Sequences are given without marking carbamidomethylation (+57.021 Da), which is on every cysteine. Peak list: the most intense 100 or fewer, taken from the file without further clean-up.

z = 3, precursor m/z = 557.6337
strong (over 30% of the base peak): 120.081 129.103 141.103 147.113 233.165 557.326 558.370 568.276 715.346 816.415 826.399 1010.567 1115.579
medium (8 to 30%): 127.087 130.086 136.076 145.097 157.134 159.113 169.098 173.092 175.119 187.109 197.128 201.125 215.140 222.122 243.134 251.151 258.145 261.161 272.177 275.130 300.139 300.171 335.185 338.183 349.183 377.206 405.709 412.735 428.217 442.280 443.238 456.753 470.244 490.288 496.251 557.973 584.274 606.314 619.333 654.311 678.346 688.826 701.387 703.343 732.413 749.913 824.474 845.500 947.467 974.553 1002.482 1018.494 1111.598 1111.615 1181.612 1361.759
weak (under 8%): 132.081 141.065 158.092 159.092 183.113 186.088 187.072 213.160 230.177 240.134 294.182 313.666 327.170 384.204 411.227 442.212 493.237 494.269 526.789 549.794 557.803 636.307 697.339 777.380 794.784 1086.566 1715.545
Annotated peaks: y1-H2O at 129.10, y1-NH3 at 130.09, a2 at 145.10, y1 at 147.11, b2 at 173.09, y2-H2O at 258.15, b6²⁺ at 349.18, y3 at 377.21, b8²⁺ at 470.24, y4 at 490.29, b9²⁺ at 526.79, y5 at 619.33, y6 at 732.41, y12²⁺ at 749.91, b7 at 826.40, y7 at 845.50, y8 at 974.55, y9 at 1111.60, b10 at 1181.61, y11 at 1361.76
Match: ATHHIHEIIEITEK
Reliability: confident, 99%
Modified residues: none
Monoisotopic mass: 1669.8788 Da
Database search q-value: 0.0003
Taxon: Enterobacter cloacae
Measured neutral mass: 1669.879 Da

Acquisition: Source species: Enterobacter cloacae. Experimental condition: strain: ATCC 23355; material: cell lysate; extract: streptavidin enrichment of click-labelled proteins. Peptides were produced with trypsin as the protease. Data were collected on Q Exactive Plus. Note that fragments of known charge are reported as if singly charged.